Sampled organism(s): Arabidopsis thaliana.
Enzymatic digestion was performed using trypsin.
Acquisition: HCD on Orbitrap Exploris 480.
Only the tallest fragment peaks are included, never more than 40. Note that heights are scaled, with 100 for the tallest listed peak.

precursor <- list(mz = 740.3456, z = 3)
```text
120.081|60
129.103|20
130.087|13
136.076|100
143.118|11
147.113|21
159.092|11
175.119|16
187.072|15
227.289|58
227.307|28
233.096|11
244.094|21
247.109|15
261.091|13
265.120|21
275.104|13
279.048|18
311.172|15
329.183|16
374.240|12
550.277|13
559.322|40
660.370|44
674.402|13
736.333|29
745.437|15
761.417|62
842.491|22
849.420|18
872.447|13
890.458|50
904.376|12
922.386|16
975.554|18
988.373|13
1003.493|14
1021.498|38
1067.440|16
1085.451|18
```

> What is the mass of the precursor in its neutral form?
By the relation M = (m/z − 1.00728) × 3, M is 2218.015 Da.

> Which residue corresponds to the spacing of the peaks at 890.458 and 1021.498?
Peak-to-peak difference 131.040; matches methionine (M), residue mass 131.040.

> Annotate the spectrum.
{"y1 +K": 147.113, "y3 +NL": 374.240, "y5 +GQ": 559.322, "y6 +T": 660.370, "y7 +T": 761.417, "y8 +E": 890.458, "y9 +M": 1021.498, "b2 +AD": 187.072, "b3 +G": 244.094, "b9": 922.386, "b10 +Y": 1085.451, "y1-H2O": 129.103, "y1-NH3": 130.087, "y8-H2O": 872.447, "y9-H2O": 1003.493, "b9-H2O": 904.376, "b10-H2O": 1067.440, "internal ME-CO": 233.096, "internal TY-H2O": 247.109, "internal ME": 261.091, "internal TY": 265.120, "imm F": 120.081, "imm Y": 136.076}

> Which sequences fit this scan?
ADGLSDFDTYIMETTGQNLK [99%]

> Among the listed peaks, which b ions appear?
b2, b3, b9 and b10.